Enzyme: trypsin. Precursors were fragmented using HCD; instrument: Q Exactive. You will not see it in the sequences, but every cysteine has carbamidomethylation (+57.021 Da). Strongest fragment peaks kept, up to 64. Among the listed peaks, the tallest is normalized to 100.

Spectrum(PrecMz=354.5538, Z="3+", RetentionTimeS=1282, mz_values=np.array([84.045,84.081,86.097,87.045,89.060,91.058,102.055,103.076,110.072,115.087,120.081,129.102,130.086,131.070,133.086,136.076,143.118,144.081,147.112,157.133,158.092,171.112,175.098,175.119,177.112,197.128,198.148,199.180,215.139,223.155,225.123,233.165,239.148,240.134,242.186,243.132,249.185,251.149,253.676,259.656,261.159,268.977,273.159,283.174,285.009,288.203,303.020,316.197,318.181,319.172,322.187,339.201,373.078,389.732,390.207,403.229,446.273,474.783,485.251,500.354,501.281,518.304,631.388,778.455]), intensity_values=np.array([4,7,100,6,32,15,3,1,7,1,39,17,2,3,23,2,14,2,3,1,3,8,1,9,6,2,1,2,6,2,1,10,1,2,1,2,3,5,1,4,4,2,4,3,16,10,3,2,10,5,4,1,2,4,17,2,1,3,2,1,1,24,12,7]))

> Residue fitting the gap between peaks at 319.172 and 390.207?
Spacing 71.035 -> alanine (A), residue mass 71.037.

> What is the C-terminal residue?
Arginine (R)

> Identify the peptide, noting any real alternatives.
IGLFIKAGSR
Conf.: very high

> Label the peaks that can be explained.
y1	175.12
y3	319.17
y4	390.21
y5	518.30
y5 2+	259.66
y6	631.39
y6 2+	316.20
y7	778.46
y7 2+	389.73
y8 2+	446.27
y9 2+	474.78
b2	171.11
y1-NH3	158.09
y5-NH3	501.28
a2	143.12
int(LF-CO)	233.17
int(IK)	242.19
int(LF)	261.16
int(GLF)	318.18
imm(K-NH3)	84.08
imm(L/I)	86.10
imm(F)	120.08